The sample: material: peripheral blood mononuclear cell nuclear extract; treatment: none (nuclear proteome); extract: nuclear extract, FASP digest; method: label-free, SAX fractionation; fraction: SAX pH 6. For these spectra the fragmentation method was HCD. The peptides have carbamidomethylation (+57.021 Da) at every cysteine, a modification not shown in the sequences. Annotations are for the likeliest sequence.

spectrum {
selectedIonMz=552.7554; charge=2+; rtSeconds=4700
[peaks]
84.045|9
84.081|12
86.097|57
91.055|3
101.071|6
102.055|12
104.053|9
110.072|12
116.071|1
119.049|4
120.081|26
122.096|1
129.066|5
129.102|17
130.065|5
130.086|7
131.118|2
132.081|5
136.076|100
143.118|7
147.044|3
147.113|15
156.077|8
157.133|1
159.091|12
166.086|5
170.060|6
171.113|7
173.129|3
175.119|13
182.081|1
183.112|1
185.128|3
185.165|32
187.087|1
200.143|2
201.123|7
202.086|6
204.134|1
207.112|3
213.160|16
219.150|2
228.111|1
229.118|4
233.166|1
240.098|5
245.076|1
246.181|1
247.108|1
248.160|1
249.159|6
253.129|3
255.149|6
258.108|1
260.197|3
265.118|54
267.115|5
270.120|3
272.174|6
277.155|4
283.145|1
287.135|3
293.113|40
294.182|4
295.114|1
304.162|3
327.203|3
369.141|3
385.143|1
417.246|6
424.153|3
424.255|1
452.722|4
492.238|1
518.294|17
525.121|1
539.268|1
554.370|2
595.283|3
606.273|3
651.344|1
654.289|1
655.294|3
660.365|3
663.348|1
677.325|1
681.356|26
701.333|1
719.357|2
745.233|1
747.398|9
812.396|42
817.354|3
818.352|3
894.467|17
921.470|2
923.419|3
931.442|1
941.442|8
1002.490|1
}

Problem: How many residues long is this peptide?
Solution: Length: 8 residues.

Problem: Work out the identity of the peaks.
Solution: 175.119 y(1) +R | 304.162 y(2) +E | 417.246 y(3) +I | 518.294 y(4) +T | 681.356 y(5) +Y | 812.396 y(6) +M | 941.442 y(7) +E | 293.113 b(2) +YE | 424.153 b(3) +M | 287.135 y(2)-NH3 | 663.348 y(5)-H2O | 265.118 a(2) | 84.045 Imm-E-H2O | 86.097 Imm-L/I | 102.055 Imm-E | 104.053 Imm-M | 136.076 Imm-Y

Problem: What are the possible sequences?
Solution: YEMYTIER (99%)

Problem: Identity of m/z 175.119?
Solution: The m/z 175.119 peak is y(1), meaning the last residue (R), charge 1+.

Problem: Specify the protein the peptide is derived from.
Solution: Integrator complex subunit 10 (INTS10, Q9NVR2), residues 44 to 51.